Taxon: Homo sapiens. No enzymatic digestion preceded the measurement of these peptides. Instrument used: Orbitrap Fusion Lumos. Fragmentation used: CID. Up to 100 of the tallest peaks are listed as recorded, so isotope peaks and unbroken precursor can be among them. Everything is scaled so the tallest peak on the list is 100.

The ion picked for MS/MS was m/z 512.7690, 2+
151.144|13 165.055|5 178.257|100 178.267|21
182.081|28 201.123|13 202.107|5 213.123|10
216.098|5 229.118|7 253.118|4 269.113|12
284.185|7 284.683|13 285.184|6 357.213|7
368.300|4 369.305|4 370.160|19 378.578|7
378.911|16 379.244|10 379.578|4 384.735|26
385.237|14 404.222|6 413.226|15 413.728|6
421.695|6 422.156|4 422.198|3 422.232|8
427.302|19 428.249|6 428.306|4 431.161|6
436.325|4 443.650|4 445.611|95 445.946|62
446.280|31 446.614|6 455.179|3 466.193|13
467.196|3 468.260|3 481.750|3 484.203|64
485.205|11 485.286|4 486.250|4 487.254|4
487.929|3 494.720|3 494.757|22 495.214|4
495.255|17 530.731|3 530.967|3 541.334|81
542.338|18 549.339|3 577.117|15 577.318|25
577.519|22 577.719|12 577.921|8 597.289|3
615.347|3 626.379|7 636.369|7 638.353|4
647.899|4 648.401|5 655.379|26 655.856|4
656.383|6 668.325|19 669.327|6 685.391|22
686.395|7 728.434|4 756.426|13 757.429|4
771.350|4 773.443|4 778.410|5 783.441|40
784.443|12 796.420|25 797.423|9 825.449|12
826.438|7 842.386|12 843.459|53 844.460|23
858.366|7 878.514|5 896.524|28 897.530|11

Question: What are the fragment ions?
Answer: y1+ +Y = 182.08 | y2+ +S = 269.11 | y3+ +T = 370.16 | y4+ +N = 484.20 | y5+ +L = 597.29 | y6+ +A = 668.33 | y7+ +K = 796.42 | b2+ +DL = 229.12 | b3+ +K = 357.21 | b4+ +A = 428.25 | b5+ +L = 541.33 | b6+ +N = 655.38 | b7+ +T = 756.43 | b8+ +S = 843.46 | b8++ = 422.23 | y4-H2O+ = 466.19 | y7-H2O+ = 778.41 | b6-NH3+ = 638.35 | b8-H2O+ = 825.45 | b8-NH3+ = 826.44 | b8-H2O++ = 413.23 | a2+ = 201.12 | a7+ = 728.43 | b8-H2O++ M+1 = 413.73 | y4-H2O+ M+1 = 467.20 | y4+ M+1 = 485.21 | b5+ M+1 = 542.34 | b6+ M+1 = 656.38 | y6+ M+1 = 669.33 | b7+ M+1 = 757.43 | y7+ M+1 = 797.42 | b8+ M+1 = 844.46

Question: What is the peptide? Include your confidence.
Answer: DLKALNTSY - firm, 99%

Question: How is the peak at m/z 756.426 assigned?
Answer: The m/z 756.426 peak is b7+, meaning the first 7 residues (DLKALNT), charge 1+.

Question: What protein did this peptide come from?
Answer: Early growth response protein 1 (EGR1, P18146), residues 303 to 311.

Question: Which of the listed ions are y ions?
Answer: y1, y2, y3, y4, y5, y6 and y7.

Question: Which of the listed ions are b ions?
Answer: b2, b3, b4, b5, b6, b7 and b8.